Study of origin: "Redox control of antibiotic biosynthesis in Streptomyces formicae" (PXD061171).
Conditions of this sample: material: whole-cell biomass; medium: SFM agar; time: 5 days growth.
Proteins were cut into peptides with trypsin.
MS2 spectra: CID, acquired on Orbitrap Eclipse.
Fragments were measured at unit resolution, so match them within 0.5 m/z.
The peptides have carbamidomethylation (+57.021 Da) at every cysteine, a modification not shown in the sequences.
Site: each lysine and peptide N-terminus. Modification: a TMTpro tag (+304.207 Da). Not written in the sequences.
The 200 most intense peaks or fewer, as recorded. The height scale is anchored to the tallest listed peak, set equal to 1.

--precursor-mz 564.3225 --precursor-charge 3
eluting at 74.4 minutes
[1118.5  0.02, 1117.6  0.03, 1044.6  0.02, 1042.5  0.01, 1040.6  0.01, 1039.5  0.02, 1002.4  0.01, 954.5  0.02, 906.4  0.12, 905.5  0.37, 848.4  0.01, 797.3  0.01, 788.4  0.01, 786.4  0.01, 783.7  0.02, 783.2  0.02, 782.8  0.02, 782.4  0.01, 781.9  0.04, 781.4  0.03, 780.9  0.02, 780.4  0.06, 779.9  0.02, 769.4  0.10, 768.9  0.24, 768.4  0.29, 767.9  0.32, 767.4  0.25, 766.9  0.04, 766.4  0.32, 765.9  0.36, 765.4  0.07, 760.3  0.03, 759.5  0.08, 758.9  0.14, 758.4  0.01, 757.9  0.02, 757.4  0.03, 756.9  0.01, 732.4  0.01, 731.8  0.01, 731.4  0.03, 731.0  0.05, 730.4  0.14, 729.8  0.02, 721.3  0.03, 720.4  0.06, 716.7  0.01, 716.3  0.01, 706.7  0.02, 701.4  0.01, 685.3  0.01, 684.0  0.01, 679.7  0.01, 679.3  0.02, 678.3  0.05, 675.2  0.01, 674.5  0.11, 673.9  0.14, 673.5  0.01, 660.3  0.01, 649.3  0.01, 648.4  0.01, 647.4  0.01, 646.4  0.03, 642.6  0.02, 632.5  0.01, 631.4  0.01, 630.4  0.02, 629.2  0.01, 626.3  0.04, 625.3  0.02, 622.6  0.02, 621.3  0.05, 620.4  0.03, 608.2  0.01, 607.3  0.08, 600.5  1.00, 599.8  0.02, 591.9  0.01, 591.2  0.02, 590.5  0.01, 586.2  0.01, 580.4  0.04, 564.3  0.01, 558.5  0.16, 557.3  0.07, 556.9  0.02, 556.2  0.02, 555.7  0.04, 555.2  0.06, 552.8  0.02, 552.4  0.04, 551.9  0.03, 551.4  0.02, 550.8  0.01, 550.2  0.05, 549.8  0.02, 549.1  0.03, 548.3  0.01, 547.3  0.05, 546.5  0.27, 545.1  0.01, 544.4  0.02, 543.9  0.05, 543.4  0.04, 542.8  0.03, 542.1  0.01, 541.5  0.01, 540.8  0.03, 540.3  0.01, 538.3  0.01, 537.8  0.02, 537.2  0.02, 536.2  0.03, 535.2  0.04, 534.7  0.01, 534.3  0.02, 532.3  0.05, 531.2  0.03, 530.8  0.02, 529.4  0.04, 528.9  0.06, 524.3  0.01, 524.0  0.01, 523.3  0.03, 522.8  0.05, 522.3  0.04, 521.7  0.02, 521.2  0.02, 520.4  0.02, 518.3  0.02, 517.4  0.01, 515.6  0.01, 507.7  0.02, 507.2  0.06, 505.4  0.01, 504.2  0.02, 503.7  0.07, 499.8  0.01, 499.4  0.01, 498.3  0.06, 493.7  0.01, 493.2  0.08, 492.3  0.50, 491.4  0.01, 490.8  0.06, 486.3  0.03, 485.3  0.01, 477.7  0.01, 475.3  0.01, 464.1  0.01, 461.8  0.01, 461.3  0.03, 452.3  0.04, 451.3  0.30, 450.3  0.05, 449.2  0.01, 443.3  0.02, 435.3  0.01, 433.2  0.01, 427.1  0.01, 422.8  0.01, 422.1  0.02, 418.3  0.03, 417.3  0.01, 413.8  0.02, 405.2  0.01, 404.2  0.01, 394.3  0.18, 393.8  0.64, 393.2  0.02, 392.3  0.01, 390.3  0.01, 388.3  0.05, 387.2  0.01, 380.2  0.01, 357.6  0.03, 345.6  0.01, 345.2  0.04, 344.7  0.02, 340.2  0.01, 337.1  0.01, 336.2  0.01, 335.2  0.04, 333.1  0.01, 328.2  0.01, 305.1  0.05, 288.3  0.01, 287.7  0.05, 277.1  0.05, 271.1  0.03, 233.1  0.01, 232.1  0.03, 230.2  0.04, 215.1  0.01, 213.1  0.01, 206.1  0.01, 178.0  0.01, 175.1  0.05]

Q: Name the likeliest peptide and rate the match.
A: LRPDGQLDFLGR
Reliability: 99%

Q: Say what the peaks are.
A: y1 175.1, y2 232.1, y3 345.2, y4 492.3, y5 607.3, y6 720.4, y8 905.5, y10 1117.6, b1 418.3, b4++ 393.8, b8++ 600.5, b9++ 673.9, b10++ 730.4, b11++ 758.9, b4-H2O 768.4, a2 546.5, prec-H2O+++ 558.5, y4 isotope 493.2, y5 isotope 608.2, y6 isotope 721.3, y8 isotope 906.4, y10 isotope 1118.5

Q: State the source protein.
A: Siderophore biosynthesis non-ribosomal peptide synthetase modules, Bacillibactin synthetase component F (KY5_0912, A0A291Q2E3), residues 852 to 863.